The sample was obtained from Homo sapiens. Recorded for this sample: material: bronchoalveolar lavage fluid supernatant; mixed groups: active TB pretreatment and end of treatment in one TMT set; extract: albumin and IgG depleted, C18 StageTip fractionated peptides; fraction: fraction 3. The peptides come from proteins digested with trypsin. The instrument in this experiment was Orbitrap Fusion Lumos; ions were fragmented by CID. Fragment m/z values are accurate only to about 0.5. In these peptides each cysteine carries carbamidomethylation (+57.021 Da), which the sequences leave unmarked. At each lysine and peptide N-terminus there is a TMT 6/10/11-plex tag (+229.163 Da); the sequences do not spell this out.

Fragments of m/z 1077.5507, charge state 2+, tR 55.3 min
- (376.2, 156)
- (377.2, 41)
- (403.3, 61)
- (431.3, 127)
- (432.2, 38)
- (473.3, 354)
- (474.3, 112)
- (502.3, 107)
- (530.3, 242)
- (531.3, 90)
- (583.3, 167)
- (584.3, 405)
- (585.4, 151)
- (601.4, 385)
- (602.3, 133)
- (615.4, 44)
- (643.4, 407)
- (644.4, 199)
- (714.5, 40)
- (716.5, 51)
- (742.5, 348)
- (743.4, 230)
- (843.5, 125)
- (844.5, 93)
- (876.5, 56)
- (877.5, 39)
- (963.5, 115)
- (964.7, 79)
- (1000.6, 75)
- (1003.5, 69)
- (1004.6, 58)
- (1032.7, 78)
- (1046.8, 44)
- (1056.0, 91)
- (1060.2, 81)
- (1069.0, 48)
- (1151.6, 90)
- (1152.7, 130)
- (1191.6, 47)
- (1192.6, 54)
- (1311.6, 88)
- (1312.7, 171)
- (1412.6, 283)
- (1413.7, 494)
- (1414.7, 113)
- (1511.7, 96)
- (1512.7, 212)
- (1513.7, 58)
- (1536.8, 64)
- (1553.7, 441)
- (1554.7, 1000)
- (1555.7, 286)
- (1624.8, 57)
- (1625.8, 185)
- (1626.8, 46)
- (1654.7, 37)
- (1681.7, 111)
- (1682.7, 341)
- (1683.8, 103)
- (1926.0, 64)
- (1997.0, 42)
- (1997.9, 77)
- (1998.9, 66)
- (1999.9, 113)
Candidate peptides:
1. GGSVLVTCSTSCDQPK: firm
Mass error: +0.3 ppm
Explained intensity: 55%
Bonds covered: 12 of 15
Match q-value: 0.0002
Protein match: Intercellular adhesion molecule 1 (ICAM1, P05362)
Organism: Homo sapiens
Neutral mass: 2153.087 Da
Order taken from the database: G1-S3, S9-T10
Labelled peaks: 1553.7 [b13]; 643.4 [b5]; 584.3 [y3-NH3]; 601.4 [y3]; 473.3 [y2]; 742.5 [b6]; 1412.6 [y10]; 530.3 [b4]; 644.4 [b5+i]; 583.3 [y3-H2O]; 376.2 [y1]; 585.4 [y3-NH3+i]; 602.3 [y3+i]; 431.3 [b3]; 843.5 [b7]; 963.5 [y6]; 474.3 [y2+i]; 1681.7 [b14]; 502.3 [a4]; 1511.7 [y11]; 1151.6 [y8]; 531.3 [b4+i]; 1311.6 [y9]; 964.7 [y6+i]; 1003.5 [b8]; 403.3 [a3]; 1624.8 [y12]; 876.5 [y5]; 716.5 [y4]; 1191.6 [b10]; 615.4 [a5]; 377.2 [y1+i]; 714.5 [a6]; 877.5 [y5+i]; 432.2 [b3+i]